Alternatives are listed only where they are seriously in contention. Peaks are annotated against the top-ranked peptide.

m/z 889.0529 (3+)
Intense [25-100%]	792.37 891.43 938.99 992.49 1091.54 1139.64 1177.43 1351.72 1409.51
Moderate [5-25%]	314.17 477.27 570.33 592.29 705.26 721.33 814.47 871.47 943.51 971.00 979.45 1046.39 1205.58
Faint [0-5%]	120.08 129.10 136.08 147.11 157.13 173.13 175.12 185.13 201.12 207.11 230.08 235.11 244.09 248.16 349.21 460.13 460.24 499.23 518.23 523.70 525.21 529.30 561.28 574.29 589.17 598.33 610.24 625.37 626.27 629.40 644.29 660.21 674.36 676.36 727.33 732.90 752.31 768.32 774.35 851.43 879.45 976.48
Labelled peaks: 120.08 imm F, 129.10 y1-H2O, 136.08 imm Y, 147.11 y1, 173.13 internal VT-CO, 201.12 internal VT, 207.11 internal SF-CO, 230.08 b2, 235.11 internal SF, 244.09 internal DQ, 248.16 y2, 349.21 y3, 460.13 b4, 460.24 y4-NH3, 477.27 y4, 523.70 b9(2+), 589.17 b5, 592.29 y5, 660.21 b6, 705.26 b12-H2O(2+), 721.33 y6, 774.35 y20(3+), 792.37 y7, 891.43 y8, 992.49 y9, 1046.39 b9, 1177.43 b10, 1409.51 b12-H2O
Proposed sequence: NDDDEAKEEMYSFVTVAEDQTTK [0.99]
Formula: C111H169N27O47S
Calculated monoisotopic mass: 2664.1385 Da
Matched intensity: 51%
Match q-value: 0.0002
Source protein: 60S ribosomal protein L31 (PPAR00522_LOCUS1009, A0A7S0Y7K8)
Measured neutral mass: 2664.137 Da
Order not shown by the fragments: N1-D2, K7-E9, Y11-V14
Apparently also in the isolation window: AIELPDPVENAGAQLIK, 2+, precursor 889.49. Ions: 185.13 b2, 314.17 b3, 629.40 y6, 814.47 y8, 1139.64 y11, 1351.72 y13

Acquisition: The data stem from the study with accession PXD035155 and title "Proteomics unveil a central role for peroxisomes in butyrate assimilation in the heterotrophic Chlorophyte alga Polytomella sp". Derived from Polytomella sp. SAG 198.80. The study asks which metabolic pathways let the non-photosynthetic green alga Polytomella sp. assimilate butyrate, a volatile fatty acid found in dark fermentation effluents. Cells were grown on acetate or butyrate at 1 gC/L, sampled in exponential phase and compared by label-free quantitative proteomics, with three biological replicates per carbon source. Sample conditions: strain: SAG 198.80; material: cells; medium: HBP medium with butyrate (1 gC/L); time: exponential growth phase. Proteolytic enzyme: trypsin. The mass spectrometer was Q Exactive HF.